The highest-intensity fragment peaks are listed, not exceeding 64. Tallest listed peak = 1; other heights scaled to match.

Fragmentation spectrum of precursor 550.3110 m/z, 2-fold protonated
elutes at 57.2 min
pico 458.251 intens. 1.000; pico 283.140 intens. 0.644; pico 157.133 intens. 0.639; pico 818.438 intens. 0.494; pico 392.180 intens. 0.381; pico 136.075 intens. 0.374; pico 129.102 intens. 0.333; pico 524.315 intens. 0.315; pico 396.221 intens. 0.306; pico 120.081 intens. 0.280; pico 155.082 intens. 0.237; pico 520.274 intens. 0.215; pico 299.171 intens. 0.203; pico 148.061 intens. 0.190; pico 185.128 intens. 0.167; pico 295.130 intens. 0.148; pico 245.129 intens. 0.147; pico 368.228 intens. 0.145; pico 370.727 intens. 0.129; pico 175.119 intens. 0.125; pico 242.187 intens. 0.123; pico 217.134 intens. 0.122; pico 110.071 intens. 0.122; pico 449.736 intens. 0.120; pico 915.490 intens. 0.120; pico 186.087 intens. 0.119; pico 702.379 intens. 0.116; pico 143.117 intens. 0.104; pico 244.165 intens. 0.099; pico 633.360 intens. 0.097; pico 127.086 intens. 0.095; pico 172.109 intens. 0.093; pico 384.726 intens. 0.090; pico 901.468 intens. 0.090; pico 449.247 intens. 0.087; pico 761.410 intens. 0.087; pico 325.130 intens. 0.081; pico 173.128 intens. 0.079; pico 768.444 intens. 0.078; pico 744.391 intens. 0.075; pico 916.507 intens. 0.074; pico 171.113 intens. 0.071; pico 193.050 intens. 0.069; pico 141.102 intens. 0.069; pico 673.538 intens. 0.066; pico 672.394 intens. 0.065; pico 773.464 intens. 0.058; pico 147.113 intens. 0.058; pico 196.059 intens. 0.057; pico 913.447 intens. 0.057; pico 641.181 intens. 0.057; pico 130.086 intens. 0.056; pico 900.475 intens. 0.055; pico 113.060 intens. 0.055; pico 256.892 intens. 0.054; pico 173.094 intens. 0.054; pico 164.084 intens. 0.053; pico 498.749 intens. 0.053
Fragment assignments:
458.251  y_8 2+
283.140  int(PGQ)
157.133  a_2
818.438  y_7
392.180  y_3
524.315  int(PGQLK)
396.221  int(LPGQ)
120.081  F immonium
155.082  int(PG)
520.274  y_4
299.171  int(GQL)
148.061  y_1
185.128  b_2
295.130  y_2
245.129  int(PF)
242.187  int(LK)
217.134  int(PF-CO)
449.736  y_8-NH3 2+
915.490  y_8
186.087  int(GQ)
633.360  y_5
127.086  int(PG-CO)
449.247  b_5-H2O
761.410  y_6
744.391  y_6-NH3
What it could be:
1) ALPGQLKPFE 99%
Error: +0.1 ppm | Bond coverage: 8 of 9 | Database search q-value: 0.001 | Neutral mass: 1098.607 Da | Termini: one end was not made by the enzyme

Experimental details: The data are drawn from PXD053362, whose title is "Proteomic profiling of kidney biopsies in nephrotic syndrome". The sample under study is from Homo sapiens. Conditions of this sample: material: laser-microdissected kidney biopsy tissue (FFPE); clinical group: idiopathic nephrotic syndrome. The protease used was trypsin. Peptides were fragmented with HCD and the spectra were recorded on Orbitrap Exploris 480.